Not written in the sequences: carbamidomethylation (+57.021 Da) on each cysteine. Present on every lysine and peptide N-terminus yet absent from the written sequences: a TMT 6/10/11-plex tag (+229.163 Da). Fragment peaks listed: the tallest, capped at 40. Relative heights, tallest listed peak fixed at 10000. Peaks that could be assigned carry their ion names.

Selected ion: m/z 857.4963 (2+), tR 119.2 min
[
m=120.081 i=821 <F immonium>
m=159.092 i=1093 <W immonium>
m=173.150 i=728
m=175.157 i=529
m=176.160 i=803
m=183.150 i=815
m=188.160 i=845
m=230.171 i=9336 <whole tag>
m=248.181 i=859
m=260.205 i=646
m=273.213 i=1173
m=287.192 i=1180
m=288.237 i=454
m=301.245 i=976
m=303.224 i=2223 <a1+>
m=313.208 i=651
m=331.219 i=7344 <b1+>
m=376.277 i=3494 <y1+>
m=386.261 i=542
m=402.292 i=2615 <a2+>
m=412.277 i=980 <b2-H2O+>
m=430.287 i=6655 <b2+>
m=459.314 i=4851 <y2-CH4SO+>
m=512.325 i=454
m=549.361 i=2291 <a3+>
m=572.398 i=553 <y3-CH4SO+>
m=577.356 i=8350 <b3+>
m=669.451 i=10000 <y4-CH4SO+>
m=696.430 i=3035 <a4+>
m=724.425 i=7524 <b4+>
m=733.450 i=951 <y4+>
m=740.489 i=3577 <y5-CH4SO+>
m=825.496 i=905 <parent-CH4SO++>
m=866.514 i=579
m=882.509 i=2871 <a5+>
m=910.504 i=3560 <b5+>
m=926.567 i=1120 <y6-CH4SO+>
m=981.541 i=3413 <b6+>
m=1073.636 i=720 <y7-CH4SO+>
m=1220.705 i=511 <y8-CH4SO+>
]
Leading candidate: TVFFWAPIM[Oxidation]K
Certainty: near certain, 99%
Calculated monoisotopic mass: 1712.9730 Da; Precursor mass error: +3.0 ppm; Matched intensity: 89%; From protein: Mitochondrial pyruvate carrier 2 (Mpc2, Q9D023); Protein positions: 40-49

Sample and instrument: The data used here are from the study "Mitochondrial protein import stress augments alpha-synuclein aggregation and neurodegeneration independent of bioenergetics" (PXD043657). Biological source: Mus musculus. Experimental condition: material: spinal cord, Triton X-100 insoluble fraction; extract: 0.5% Triton X-100 insoluble fraction. The peptides result from digestion with trypsin. The mass spectrometer was Orbitrap Fusion Lumos.